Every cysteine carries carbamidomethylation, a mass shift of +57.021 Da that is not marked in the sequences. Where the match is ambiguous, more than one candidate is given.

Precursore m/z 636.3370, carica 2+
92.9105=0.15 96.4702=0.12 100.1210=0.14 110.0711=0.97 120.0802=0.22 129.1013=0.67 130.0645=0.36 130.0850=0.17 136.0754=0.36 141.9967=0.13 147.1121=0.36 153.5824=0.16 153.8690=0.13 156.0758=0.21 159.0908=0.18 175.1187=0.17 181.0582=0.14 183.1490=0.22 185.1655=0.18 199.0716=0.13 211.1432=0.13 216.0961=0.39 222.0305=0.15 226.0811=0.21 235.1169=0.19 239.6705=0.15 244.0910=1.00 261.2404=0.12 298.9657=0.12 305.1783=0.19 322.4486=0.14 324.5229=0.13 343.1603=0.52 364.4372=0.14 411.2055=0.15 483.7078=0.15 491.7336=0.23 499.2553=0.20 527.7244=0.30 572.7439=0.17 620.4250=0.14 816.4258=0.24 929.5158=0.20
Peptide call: NEVLGFLHSQK
Certainty: 99%
Mods: none; Bond coverage: 5 of 10; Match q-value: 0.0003; Protein's organism: Nitrospira moscoviensis; Order taken from the database: N1-E2, G5-L7, H8-Q10
Fragment annotation: {"110.0711": "imm(H)", "120.0802": "imm(F)", "129.1013": "y1-H2O", "130.0850": "y1-NH3", "147.1121": "y1", "216.0961": "a2", "226.0811": "b2-H2O", "244.0910": "b2", "343.1603": "b3", "499.2553": "y4", "816.4258": "y7", "929.5158": "y8"}

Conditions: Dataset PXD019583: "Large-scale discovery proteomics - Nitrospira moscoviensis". Species: Nitrospira moscoviensis. Experimental condition: run type: fraction series; strain: M-1; genome: NZ_CP011801.1; material: cells; medium: NOB mineral salts medium with nitrite; setting: membrane bioreactor, steady state; extract: soluble protein fraction, high pH reversed-phase fractionated; fraction: high pH fraction 5. Proteins were cut into peptides with trypsin. Tandem mass spectra were obtained on Q Exactive.